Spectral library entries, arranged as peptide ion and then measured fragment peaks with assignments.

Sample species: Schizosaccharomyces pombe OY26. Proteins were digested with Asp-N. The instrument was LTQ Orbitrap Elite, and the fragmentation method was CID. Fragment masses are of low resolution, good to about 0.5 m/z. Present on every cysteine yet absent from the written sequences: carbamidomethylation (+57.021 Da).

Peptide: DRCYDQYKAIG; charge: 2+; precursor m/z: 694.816
313.2  43,
371.2  62 [y4-NH3],
399.2  134,
534.5  73,
543.2  65,
543.8  45,
565.4  84 [b8++],
586.6  85,
587.3  79,
588.5  38,
592.0  665,
595.2  95 [b4],
597.4  53,
600.9  1000 [b9++],
604.2  60,
621.7  48,
635.0  102,
637.3  115 [y10++],
638.0  41,
643.3  246,
644.0  60,
648.6  63,
649.4  45,
655.9  37,
657.3  421 [b10++],
658.0  117,
659.5  46,
662.3  85 [y6-NH3],
663.3  57,
664.6  41,
710.2  305 [b5],
711.4  87,
838.2  162 [b6],
839.3  70 [b6 M+1],
1001.3  388 [b7],
1002.5  221 [b7 M+1],
1018.3  150,
1019.2  76,
1129.4  115 [b8],
1130.5  61 [b8 M+1]
ID confidence: confident, 99%

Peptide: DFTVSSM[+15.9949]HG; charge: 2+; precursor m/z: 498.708
235.0  243 [a2],
263.0  233 [b2],
346.2  127,
358.7  566 [y7-H2O++],
364.1  247 [b3],
367.6  81 [y7++],
398.2  131,
417.2  90,
427.1  72,
432.2  92,
440.6  112,
445.2  486 [b4-H2O],
446.2  85 [b4-H2O M+1],
447.1  228 [y4],
450.3  80,
453.2  87,
457.7  135,
460.9  84,
463.1  198 [b4],
468.1  102,
469.8  130,
472.0  104,
473.4  100,
531.4  80,
532.4  78,
534.2  1000 [y5],
535.2  143 [y5 M+1],
539.8  102,
544.8  222,
559.9  240,
568.8  92,
571.4  78,
576.0  93,
578.2  92,
583.2  88,
588.3  85,
601.4  72,
633.2  369 [y6],
734.2  520 [y7],
735.5  93
ID confidence: confident, 99%

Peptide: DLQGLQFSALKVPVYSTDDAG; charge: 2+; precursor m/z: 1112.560
663.2  68,
728.3  97 [y7],
760.3  38,
778.4  130,
802.6  37 [b7],
849.5  91 [y16++],
889.5  43 [b8],
906.5  55,
924.4  616 [y9],
925.4  170 [y9 M+1],
942.5  40 [b9-H2O],
944.6  41,
960.5  76 [b9],
961.6  39 [b9 M+1],
1023.5  178 [y10],
1024.6  39 [y10 M+1],
1055.8  40,
1056.7  41 [b10-NH3],
1066.7  37,
1073.6  191 [b10],
1074.7  84 [b10 M+1],
1075.5  169,
1151.6  165 [y11],
1152.6  44 [y11 M+1],
1201.9  66 [b11],
1202.7  42 [b11 M+1],
1264.6  72 [y12],
1265.9  41,
1282.8  84 [b12-H2O],
1283.8  69,
1300.8  1000 [b12],
1301.7  459 [b12 M+1],
1335.8  55 [y13],
1337.0  39 [y13 M+1],
1422.8  61 [y14],
1423.8  44 [y14 M+1],
1497.0  214 [b14],
1498.1  143 [b14 M+1],
1660.0  146 [b15],
1661.0  94 [b15 M+1]
ID confidence: confident, 99%